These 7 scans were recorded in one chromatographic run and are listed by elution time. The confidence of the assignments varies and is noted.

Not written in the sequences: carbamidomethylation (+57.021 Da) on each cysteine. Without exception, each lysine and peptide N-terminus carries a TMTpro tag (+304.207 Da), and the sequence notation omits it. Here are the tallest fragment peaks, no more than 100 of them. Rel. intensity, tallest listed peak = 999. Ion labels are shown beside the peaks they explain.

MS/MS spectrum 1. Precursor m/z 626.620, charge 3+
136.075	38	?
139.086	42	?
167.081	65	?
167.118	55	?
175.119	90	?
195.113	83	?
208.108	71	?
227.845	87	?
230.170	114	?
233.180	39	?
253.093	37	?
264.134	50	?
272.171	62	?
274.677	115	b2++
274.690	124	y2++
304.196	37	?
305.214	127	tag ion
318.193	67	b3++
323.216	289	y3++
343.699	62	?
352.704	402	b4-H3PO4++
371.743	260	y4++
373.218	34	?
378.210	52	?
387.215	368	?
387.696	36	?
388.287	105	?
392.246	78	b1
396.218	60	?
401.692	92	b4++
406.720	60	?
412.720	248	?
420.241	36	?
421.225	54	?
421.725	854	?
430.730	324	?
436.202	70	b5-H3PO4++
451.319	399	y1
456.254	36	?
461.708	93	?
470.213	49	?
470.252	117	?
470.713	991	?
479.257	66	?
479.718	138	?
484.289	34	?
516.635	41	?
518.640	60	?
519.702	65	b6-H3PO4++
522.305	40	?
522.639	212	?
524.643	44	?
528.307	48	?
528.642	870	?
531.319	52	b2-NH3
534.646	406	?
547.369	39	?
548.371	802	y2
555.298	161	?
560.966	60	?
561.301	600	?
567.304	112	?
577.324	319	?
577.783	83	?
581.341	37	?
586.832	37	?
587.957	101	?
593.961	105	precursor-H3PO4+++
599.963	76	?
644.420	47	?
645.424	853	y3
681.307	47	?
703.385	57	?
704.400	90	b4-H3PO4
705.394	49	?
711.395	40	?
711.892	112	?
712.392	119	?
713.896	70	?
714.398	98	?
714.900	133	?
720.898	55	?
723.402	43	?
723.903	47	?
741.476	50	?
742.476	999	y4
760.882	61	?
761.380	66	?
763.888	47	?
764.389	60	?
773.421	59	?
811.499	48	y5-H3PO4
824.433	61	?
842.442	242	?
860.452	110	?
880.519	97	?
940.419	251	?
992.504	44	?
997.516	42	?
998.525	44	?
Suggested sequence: SRSS[+79.9663]S[+79.9663]S[+79.9663]PPPK
Certainty: 95%
Calculated mass: 1876.8384 Da; Protein's organism: Homo sapiens

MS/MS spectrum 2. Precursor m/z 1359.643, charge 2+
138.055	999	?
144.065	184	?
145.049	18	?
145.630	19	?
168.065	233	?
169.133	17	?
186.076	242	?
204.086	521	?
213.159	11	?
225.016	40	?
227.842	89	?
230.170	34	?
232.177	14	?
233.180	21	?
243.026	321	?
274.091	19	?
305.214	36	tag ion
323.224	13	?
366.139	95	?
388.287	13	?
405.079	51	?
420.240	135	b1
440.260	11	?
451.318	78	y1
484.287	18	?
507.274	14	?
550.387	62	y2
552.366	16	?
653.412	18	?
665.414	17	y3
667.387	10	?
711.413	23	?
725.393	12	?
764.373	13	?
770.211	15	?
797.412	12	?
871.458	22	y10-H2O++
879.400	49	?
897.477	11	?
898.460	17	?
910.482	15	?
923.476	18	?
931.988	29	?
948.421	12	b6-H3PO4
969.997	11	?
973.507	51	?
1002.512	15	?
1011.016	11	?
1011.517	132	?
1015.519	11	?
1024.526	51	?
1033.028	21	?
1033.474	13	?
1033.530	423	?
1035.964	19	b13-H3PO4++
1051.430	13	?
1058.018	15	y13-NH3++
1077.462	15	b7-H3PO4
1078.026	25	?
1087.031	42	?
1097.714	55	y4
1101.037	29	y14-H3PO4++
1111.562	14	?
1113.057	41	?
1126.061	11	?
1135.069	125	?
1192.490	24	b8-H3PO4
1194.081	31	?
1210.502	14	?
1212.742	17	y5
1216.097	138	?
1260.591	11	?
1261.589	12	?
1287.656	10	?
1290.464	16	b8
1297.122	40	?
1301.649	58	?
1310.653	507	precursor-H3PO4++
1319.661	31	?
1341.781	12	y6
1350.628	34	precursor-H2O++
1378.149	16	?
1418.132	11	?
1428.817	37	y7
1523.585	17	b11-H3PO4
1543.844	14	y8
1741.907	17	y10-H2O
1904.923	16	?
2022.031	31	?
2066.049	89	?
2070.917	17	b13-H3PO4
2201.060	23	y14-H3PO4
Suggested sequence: N[+0.9840]S[+79.9663]QEDSEDSEDKDVK
Certainty: 90%
Calculated mass: 2717.2738 Da; Protein's organism: Homo sapiens

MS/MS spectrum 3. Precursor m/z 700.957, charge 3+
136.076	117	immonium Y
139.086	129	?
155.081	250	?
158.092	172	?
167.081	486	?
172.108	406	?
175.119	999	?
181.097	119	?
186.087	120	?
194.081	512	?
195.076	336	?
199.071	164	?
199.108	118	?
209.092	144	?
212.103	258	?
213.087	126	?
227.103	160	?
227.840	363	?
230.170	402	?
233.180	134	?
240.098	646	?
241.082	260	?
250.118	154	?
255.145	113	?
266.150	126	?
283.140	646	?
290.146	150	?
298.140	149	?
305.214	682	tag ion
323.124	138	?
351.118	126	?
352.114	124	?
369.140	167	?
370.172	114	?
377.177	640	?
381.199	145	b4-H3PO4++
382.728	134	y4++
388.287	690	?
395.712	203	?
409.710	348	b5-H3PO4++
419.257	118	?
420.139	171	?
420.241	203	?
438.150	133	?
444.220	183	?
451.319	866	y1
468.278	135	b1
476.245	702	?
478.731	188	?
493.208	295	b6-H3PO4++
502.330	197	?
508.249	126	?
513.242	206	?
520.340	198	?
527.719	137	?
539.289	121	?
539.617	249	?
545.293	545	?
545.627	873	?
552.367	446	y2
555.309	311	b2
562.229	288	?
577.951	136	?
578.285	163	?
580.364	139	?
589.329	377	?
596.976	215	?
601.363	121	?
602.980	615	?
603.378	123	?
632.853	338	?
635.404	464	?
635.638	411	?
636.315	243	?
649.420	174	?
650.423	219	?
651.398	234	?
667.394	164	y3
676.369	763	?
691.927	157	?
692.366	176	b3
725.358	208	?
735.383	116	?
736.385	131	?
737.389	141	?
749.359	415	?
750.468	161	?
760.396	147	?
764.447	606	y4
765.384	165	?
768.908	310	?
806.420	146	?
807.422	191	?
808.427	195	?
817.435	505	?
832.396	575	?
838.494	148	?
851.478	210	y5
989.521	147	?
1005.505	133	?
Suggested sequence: YSHS[+79.9663]GS[+79.9663]S[+79.9663]SPDTK
Certainty: 60%
Next best: YSHS[+79.9663]GS[+79.9663]SS[+79.9663]PDTK, 25%
Too few site-determining ions to place the modification firmly.
Protein's organism: Homo sapiens

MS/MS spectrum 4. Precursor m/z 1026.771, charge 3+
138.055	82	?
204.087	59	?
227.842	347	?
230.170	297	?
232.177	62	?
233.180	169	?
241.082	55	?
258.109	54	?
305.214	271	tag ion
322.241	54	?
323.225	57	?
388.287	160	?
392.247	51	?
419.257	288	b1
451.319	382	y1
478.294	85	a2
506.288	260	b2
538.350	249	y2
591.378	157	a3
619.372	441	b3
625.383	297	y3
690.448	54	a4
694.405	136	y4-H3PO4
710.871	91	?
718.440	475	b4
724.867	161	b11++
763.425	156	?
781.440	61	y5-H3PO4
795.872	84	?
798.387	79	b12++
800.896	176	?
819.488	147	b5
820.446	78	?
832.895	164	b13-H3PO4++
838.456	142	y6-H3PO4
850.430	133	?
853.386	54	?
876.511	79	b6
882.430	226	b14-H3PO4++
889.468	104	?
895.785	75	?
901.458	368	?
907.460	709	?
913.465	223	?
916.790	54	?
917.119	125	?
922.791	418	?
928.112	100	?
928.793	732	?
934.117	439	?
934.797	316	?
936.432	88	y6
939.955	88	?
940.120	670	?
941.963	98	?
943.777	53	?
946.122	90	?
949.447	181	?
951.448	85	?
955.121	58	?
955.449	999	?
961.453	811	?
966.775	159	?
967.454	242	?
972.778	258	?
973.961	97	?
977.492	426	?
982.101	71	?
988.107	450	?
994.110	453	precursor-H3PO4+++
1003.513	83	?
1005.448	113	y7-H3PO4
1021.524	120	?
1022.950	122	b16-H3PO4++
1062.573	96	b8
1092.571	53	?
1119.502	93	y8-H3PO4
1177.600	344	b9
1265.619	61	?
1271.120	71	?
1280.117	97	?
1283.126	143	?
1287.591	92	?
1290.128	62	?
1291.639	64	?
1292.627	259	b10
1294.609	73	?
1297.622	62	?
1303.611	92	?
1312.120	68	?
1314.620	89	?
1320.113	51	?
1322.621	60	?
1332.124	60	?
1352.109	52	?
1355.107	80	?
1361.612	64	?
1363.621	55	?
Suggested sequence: NSLVTGGEDDRM[+15.9949]S[+79.9663]VNS[+79.9663]GSS[+79.9663]SSK
Certainty: 90%
Next best: NSLVTGGEDDRM[+15.9949]S[+79.9663]VNS[+79.9663]GS[+79.9663]SSSK, 5%
Too few site-determining ions to place the modification firmly.
Calculated mass: 3077.2948 Da; Protein's organism: Homo sapiens

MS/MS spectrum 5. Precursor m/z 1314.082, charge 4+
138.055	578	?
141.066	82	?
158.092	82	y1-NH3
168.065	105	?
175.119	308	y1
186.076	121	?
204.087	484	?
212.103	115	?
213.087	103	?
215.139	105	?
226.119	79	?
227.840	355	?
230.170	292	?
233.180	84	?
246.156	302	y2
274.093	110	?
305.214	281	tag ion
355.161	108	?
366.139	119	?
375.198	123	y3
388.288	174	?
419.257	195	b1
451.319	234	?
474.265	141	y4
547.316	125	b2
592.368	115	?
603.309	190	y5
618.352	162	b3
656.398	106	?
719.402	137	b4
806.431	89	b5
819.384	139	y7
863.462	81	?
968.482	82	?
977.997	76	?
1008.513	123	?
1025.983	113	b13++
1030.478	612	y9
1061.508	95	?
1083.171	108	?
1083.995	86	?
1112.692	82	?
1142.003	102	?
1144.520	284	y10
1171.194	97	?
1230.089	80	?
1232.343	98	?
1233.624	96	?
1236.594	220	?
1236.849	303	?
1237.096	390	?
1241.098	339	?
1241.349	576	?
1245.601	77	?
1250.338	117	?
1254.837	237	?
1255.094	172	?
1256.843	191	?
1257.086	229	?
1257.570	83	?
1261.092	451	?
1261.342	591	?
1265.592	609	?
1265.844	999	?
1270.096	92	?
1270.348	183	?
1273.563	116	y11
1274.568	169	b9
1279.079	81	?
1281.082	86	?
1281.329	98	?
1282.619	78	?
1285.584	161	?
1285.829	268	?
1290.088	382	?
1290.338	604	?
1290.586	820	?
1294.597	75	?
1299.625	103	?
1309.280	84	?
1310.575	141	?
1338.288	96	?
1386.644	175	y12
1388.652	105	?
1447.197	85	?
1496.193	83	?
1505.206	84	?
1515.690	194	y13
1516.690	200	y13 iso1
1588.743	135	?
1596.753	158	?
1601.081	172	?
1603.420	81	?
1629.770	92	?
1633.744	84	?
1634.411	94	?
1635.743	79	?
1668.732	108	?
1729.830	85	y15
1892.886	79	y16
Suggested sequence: NQATSAT[+79.9663]SEKDNDDDQS[+79.9663]DKGT[+79.9663]YTIELENPNSEEVEAR
Certainty: 20%
Next best: NQATSAT[+79.9663]S[+79.9663]EKDNDDDQS[+79.9663]DKGTYTIELENPNSEEVEAR, 10%; NQATS[+79.9663]ATSEKDNDDDQS[+79.9663]DKGT[+79.9663]YTIELENPNSEEVEAR, 10%; NQATSATS[+79.9663]EKDNDDDQS[+79.9663]DKGT[+79.9663]YTIELENPNSEEVEAR, 10%
Too few site-determining ions to place the modification firmly.

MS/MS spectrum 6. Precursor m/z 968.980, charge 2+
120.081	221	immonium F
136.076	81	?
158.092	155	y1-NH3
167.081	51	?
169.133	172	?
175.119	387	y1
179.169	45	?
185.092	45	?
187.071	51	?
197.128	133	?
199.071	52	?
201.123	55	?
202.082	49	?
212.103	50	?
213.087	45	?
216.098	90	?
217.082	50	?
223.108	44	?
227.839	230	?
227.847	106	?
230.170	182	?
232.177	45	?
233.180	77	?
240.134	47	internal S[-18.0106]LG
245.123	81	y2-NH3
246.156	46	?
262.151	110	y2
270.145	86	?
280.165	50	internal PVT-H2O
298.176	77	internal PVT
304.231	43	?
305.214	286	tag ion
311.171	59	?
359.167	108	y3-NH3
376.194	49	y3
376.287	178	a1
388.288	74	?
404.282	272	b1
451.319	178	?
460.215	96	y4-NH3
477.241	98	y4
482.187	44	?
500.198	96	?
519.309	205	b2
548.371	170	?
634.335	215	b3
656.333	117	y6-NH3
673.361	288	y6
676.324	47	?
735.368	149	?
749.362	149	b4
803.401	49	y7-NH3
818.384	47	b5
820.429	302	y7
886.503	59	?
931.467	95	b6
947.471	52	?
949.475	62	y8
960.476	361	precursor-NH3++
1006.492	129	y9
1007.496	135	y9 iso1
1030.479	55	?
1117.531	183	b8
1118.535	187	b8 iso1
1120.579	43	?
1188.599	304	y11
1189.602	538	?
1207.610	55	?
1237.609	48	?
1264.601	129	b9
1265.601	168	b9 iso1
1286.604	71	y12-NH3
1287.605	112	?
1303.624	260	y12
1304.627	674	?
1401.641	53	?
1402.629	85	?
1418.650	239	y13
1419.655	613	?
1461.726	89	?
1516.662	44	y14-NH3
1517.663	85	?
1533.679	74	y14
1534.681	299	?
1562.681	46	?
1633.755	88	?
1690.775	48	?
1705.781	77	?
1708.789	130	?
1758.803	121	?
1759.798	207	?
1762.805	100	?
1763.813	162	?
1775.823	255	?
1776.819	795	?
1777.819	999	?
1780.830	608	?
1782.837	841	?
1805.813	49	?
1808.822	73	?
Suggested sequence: VDDDS[-18.0106]LGEFPVTNSR
Certainty: 90%
Calculated mass: 1935.9499 Da; Protein's organism: Homo sapiens

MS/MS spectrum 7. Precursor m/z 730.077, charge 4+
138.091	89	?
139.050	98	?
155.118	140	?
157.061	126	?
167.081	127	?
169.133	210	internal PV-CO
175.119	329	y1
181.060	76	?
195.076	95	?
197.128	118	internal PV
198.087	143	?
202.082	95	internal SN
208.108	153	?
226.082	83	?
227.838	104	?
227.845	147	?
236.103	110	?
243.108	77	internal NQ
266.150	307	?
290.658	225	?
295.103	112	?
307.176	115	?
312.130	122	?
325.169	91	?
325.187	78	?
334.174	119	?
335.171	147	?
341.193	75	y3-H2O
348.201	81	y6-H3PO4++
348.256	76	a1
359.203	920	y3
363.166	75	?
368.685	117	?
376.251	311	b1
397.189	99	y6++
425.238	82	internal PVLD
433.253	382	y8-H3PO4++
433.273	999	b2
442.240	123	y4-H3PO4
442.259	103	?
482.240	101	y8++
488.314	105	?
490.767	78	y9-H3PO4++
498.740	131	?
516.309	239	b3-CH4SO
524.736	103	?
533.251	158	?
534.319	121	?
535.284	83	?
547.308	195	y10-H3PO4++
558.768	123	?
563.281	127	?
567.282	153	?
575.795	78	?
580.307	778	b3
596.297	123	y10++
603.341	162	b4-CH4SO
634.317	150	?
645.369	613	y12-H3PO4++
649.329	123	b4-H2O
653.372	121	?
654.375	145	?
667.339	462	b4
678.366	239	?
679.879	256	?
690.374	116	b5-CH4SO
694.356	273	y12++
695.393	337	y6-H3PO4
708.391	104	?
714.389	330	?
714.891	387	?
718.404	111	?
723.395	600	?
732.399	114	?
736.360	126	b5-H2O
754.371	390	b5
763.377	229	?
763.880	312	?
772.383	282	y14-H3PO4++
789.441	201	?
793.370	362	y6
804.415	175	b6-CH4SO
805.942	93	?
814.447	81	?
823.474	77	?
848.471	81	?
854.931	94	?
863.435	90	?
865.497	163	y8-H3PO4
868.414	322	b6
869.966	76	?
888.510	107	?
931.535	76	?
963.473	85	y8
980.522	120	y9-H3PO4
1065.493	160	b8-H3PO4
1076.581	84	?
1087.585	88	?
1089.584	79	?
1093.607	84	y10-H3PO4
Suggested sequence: AGM[+15.9949]SSNQS[+79.9663]ISS[+79.9663]PVLDAVPRT[+79.9663]PSR
Certainty: 85%
Next best: AGM[+15.9949]SSNQS[+79.9663]IS[+79.9663]SPVLDAVPRT[+79.9663]PSR, 10%
Too few site-determining ions to place the modification firmly.
Calculated mass: 2916.2816 Da; Protein's organism: Homo sapiens

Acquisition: organism=Homo sapiens. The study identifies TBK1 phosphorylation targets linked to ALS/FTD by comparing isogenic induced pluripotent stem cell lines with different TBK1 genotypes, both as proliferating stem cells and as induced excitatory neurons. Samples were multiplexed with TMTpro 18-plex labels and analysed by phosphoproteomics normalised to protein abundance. Sample details: method: TMTpro 18-plex, Orbitrap HCD MS2. Cleavage enzyme: trypsin. Peptides were fragmented with HCD.